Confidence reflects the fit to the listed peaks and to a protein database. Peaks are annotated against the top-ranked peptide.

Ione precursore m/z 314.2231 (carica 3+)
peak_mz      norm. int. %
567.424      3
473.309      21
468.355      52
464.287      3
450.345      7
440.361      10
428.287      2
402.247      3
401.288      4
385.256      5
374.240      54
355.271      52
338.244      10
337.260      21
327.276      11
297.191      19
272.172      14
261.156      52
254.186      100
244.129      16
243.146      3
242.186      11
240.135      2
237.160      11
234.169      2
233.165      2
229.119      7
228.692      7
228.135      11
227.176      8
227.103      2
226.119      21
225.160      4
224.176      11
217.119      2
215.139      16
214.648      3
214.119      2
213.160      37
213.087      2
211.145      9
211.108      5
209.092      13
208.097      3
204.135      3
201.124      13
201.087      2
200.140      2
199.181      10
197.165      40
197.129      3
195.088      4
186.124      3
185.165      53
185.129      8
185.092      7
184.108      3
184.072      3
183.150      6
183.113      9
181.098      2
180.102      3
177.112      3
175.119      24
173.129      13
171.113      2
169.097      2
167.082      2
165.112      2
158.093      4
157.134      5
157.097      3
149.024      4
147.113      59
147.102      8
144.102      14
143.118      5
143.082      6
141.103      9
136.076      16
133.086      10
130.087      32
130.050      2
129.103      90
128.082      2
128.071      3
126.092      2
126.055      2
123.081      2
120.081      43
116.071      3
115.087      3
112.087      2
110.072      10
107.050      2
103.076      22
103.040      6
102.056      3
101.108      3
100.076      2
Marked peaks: 101.11 = a1; 129.10 = y1-H2O; 130.09 = y1-NH3; 147.11 = y1; 224.18 = b2-H2O; 225.16 = b2-NH3; 237.16 = y4++; 242.19 = b2; 243.15 = y2-H2O; 244.13 = y2-NH3; 261.16 = y2; 327.28 = a3; 337.26 = b3-H2O; 338.24 = b3-NH3; 355.27 = b3; 374.24 = y3; 440.36 = a4; 450.35 = b4-H2O; 468.36 = b4; 473.31 = y4; 567.42 = b5
Matches:
1. KLILVLNK, probability 0.99
Modified residues: none
Intensity explained: 43%
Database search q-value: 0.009
Protein: Guanine nucleotide-binding protein-like 3 (Gnl3, Q8CI11)
Measured neutral mass: 939.647 Da
Order not fixed by the main ion series: K1-L2

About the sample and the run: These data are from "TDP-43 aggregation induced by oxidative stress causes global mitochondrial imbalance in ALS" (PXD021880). The origin of the sample is Mus musculus. The protease used was trypsin. MS used: Q Exactive HF. The software merged each recognised isotope cluster into one peak at charge 1.